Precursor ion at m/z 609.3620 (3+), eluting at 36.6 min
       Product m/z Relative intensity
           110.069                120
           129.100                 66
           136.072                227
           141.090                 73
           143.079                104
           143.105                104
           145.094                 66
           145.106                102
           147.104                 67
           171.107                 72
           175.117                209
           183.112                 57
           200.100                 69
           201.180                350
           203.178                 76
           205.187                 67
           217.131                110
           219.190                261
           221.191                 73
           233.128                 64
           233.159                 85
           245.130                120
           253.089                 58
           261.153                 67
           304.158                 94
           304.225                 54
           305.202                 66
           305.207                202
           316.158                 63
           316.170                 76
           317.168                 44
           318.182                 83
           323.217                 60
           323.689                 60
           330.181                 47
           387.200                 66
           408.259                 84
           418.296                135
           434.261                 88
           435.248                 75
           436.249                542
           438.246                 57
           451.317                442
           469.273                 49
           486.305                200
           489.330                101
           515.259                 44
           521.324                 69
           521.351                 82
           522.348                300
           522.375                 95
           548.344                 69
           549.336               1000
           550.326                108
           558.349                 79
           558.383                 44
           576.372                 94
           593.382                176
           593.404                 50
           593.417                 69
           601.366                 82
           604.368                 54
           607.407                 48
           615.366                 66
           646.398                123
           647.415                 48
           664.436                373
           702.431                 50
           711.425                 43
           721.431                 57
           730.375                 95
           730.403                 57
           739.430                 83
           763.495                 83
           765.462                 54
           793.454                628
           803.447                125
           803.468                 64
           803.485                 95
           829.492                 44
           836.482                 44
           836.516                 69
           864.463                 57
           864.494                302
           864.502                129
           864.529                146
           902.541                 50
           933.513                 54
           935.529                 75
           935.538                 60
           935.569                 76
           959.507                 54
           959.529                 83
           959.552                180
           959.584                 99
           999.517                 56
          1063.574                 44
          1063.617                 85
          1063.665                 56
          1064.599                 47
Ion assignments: int(PFAA) at 387.200; a1 at 408.259; b1 at 436.249; y1 at 451.317; int(PFAAQ) at 515.259; a2 at 521.351; y2 at 522.348; b2 at 549.336; y3-NH3 at 576.372; y3 at 593.382; b3 at 646.398; y4-NH3 at 647.415; y4 at 664.436; y5 at 763.495; a4 at 765.462; b4 at 793.454; b5 at 864.494; b6 at 935.529; b7 at 1063.574
Peptide: (+304.21)-MLPFAAQVAAAK(+304.21)
Conf.: 99%
Modifications: an iTRAQ 8-plex tag on the N-terminus and an iTRAQ 8-plex tag on K12
Theoretical neutral mass: 1825.0745 Da
Cleavages seen: 11 of 11
Order taken from the database: none

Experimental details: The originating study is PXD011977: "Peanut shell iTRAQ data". The sample was obtained from Arachis hypogaea. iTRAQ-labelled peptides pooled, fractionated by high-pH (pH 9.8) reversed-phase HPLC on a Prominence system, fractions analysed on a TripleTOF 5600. The sample: run type: fraction series; material: shell; extract: high-pH reversed-phase peptide fraction; itraq channels: mixed treatment conditions. The protein sample was treated with trypsin for digestion. Instrument: TripleTOF 5600.